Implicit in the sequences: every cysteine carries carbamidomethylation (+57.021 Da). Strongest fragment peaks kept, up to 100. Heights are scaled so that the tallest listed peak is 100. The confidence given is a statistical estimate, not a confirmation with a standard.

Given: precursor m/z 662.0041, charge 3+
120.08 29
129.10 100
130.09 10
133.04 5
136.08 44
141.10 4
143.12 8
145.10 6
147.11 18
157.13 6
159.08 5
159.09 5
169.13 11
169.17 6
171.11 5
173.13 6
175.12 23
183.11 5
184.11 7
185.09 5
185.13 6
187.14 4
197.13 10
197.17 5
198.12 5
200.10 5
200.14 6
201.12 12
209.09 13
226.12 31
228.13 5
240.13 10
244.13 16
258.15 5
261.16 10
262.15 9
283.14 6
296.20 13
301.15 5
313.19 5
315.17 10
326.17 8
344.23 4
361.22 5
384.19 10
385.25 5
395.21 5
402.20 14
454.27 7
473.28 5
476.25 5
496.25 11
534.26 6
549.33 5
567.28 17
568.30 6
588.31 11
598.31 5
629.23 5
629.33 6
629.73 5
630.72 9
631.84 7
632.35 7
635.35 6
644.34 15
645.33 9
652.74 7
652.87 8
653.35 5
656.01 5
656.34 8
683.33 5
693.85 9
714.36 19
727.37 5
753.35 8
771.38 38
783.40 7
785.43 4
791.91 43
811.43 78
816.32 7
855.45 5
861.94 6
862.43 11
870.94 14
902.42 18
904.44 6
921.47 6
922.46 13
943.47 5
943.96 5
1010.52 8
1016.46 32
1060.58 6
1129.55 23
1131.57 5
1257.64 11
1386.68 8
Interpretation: DKGTPVEKLNMGFATYGR [secure]
Mods: none
Calculated mass: 1982.9884 Da
Mass error: +1.0 ppm
Explained intensity: 49%
Backbone bonds with an ion: 14 of 17
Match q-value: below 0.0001
Neutral mass: 1982.990 Da
Order taken from the database: D1-K2, P5-V6, Y16-G17
Assignments:
m/z 175.12: y1
m/z 395.21: y3
m/z 496.25: y4
m/z 567.28: y5
m/z 714.36: y6
m/z 771.38: y7
m/z 902.42: y8
m/z 1016.46: y9
m/z 1129.55: y10
m/z 1257.64: y11
m/z 629.33: y11++
m/z 1386.68: y12
m/z 693.85: y12++
m/z 791.91: y14++
m/z 870.94: y16++
m/z 244.13: b2
m/z 301.15: b3
m/z 402.20: b4
m/z 727.37: b7
m/z 855.45: b8
m/z 753.35: y7-H2O
m/z 783.40: y14-NH3++
m/z 861.94: y16-H2O++
m/z 862.43: y16-NH3++
m/z 226.12: b2-H2O
m/z 283.14: b3-H2O
m/z 384.19: b4-H2O
m/z 476.25: b9-NH3++
m/z 598.31: b11-H2O++
m/z 656.01: p-H2O+++
m/z 656.34: p-NH3+++
m/z 159.08: int(GT)
m/z 169.13: int(PV-CO)
m/z 197.13: int(PV)
m/z 200.14: int(LN-CO)
m/z 228.13: int(LN)
m/z 240.13: int(EK-H2O)
m/z 258.15: int(EK)
m/z 454.27: int(PVEK)
m/z 120.08: imm(F)
m/z 136.08: imm(Y)

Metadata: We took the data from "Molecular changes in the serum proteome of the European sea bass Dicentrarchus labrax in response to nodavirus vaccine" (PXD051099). Sample organism: Dicentrarchus labrax. Recorded for this sample: material: blood serum. Proteins were cut into peptides with trypsin. Which instrument? Orbitrap Exploris 480.